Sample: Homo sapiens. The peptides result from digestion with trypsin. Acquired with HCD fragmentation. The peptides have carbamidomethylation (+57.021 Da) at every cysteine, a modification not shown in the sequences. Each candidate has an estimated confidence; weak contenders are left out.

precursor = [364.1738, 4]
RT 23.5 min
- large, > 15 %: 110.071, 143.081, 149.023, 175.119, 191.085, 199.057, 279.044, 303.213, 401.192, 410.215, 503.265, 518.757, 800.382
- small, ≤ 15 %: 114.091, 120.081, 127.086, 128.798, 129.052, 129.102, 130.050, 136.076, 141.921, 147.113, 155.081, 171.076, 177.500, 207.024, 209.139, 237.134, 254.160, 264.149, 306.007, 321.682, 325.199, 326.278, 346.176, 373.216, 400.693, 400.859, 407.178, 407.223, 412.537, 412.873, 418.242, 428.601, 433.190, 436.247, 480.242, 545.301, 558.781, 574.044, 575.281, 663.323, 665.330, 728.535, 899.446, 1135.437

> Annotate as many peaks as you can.
- H immonium, 110.071
- y1, 175.119
- a2, 191.085
- y2, 303.213
- y8^3+, 346.176
- y6^2+, 400.693
- y10^3+, 412.537
- y10^3+ iso1, 412.873
- y3, 418.242
- y8^2+, 518.757
- y5, 663.323
- y6, 800.382
- y7, 899.446

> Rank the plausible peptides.
SMAQHVHNMDKR
Est. probability: 99%

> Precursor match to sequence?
-3.7 ppm, based on a calculated m/z of 364.1751.

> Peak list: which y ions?
y1, y2, y3, y5, y6, y7, y8 and y10.

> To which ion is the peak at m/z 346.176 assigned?
The peak at m/z 346.176 is y8^3+: the last 8 residues (HVHNMDKR), charge 3+.

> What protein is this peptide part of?
Dedicator of cytokinesis protein 8 (DOCK8, Q8NF50), residues 993 to 1004.